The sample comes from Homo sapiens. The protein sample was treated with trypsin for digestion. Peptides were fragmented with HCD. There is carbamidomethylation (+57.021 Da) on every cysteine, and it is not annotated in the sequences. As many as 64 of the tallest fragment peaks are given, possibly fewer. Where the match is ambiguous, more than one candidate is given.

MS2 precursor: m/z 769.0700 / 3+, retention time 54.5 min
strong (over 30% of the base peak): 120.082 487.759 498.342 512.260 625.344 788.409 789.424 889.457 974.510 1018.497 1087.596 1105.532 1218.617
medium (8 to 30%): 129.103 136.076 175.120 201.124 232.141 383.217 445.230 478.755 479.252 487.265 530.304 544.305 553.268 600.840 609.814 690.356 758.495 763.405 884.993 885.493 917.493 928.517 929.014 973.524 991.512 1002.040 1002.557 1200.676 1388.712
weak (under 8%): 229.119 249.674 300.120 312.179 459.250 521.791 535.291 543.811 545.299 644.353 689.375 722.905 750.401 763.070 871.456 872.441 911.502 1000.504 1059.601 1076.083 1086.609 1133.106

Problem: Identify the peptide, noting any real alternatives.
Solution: TGFRQ(+0.98)VVQGLLSETYLEAHR
Reliability: 98%

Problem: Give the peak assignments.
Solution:
* 120.082 = imm F
* 136.076 = imm Y
* 175.120 = y1
* 201.124 = int LS
* 229.119 = int Q(+0.98)V
* 312.179 = y2
* 383.217 = y3
* 445.230 = y7^2
* 459.250 = b8^2
* 478.755 = b9-H2O^2
* 479.252 = b9-NH3^2
* 487.759 = b9^2
* 512.260 = y4
* 535.291 = b10-H2O^2
* 544.305 = b10^2
* 553.268 = y9^2
* 600.840 = b11^2
* 609.814 = y10^2
* 625.344 = y5
* 644.353 = b12^2
* 690.356 = b6
* 750.401 = b14-H2O^2
* 763.070 = parent-H2O^3
* 763.405 = parent-NH3^3
* 788.409 = y6
* 789.424 = b7
* 871.456 = y7-H2O
* 872.441 = y7-NH3
* 889.457 = y7
* 917.493 = b8
* 974.510 = b9
* 1000.504 = y8-H2O
* 1018.497 = y8
* 1059.601 = a10
* 1087.596 = b10
* 1105.532 = y9
* 1200.676 = b11
* 1218.617 = y10
* 1388.712 = y12

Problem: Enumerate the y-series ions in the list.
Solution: y1, y2, y3, y4, y5, y6, y7, y8, y9, y10 and y12.

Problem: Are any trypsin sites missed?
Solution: Cleavage was missed after R4, for a total of 1.

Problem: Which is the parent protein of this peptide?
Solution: DNA replication licensing factor MCM7 (MCM7, P33993), residues 283 to 302.

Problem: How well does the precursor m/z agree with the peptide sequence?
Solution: Theoretical m/z = 769.0694, thus error = +0.8 ppm.